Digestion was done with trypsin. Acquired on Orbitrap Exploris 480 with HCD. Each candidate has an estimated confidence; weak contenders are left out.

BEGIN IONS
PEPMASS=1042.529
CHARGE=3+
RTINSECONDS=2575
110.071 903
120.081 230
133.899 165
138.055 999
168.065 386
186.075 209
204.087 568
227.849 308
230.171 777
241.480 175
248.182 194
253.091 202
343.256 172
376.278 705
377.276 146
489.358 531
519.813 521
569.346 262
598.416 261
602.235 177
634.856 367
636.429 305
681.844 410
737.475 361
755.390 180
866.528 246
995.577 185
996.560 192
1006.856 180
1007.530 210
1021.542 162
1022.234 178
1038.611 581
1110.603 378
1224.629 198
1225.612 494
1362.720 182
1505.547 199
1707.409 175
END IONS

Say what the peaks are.
y1 +K[TMT6plex]: 376.278
y2 +L: 489.358
y3 +F: 636.429
y4 +T: 737.475
y5 +E: 866.528
y6 +E: 995.577
y7 +N[Deamidated]: 1110.603
y8 +D: 1225.612
y9^2+ +H: 681.844
y10^2+ +F: 755.390
b1 +[TMT6plex]-L: 343.256
b3 +VR: 598.416
b7: 1038.611
b7^2+: 519.813
b8^2+ +V: 569.346
imm H: 110.071
imm F: 120.081
tag ion: 230.171

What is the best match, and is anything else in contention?
[TMT6plex]-LVRPEVDVM[Oxidation]C[Carbamidomethyl]TAFHDN[Deamidated]EETFLK[TMT6plex] (90%); alternatively [TMT6plex]-LVRPEVDVMC[Carbamidomethyl]TAFH[Oxidation]DN[Deamidated]EETFLK[TMT6plex] (5%)